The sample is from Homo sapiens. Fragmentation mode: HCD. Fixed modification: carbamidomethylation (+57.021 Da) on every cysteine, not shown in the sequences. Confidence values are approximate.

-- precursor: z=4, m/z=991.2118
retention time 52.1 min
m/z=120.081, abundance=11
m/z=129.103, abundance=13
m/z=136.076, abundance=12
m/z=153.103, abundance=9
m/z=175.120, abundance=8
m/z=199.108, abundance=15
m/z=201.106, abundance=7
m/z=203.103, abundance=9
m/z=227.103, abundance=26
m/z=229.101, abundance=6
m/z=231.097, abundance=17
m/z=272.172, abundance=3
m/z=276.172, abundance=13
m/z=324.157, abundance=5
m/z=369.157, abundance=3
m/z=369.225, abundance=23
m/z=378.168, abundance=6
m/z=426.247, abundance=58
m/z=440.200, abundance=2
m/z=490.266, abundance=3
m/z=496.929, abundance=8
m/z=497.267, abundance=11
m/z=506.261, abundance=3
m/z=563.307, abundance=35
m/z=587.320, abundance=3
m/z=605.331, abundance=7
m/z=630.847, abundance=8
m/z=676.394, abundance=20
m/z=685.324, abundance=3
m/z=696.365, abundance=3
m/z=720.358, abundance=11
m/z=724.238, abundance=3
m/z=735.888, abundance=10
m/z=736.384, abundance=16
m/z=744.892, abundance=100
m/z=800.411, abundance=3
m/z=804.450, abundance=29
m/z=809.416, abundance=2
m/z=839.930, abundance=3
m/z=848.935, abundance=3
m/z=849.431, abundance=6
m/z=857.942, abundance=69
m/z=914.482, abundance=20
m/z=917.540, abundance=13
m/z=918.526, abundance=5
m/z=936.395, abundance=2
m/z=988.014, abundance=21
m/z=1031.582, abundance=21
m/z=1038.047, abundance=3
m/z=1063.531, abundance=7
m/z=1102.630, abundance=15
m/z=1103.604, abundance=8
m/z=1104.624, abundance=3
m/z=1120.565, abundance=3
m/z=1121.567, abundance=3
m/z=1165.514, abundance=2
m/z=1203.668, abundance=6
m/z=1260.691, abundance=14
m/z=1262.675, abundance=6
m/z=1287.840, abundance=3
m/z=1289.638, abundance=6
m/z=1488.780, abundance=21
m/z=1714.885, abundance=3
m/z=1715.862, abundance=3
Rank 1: [Acetyl]-EFKVDSDDQWGEYSCVFLPEPMGTANIQLHGPPR
Estimated probability: 98%
Mods: acetylation on the N-terminus
Molecular formula: C176H257N45O56S2
Theoretical neutral mass: 3960.8087 Da
Intensity explained: 82%
Bonds covered: 18 of 33
Observed mass: 3960.818 Da
Residues the ladder does not order: E1-V16
Fragment annotation: 120.08 imm. F, 136.08 imm. Y, 175.12 y1, 199.11 internal PE-CO, 201.11 internal PM-CO, 227.10 internal PE, 229.10 internal PM, 272.17 y2, 276.17 internal FK, 324.16 internal PEP, 369.23 y3, 426.25 y4, 490.27 internal FKVD, 496.93 y14 3+, 497.27 y14 3+ isotope, 563.31 y5, 630.85 y12 2+, 676.39 y6, 696.37 y13 2+, 735.89 y14-H2O 2+, 736.38 y14-NH3 2+, 744.89 y14 2+, 800.41 y15-H2O 2+, 804.45 y7, 809.42 y15 2+, 848.94 y16-H2O 2+, 849.43 y16-NH3 2+, 857.94 y16 2+, 914.48 y17 2+, 917.54 y8, 988.01 y18 2+, 1031.58 y9, 1102.63 y10, 1203.67 y11, 1260.69 y12, 1488.78 y14, 1714.89 y16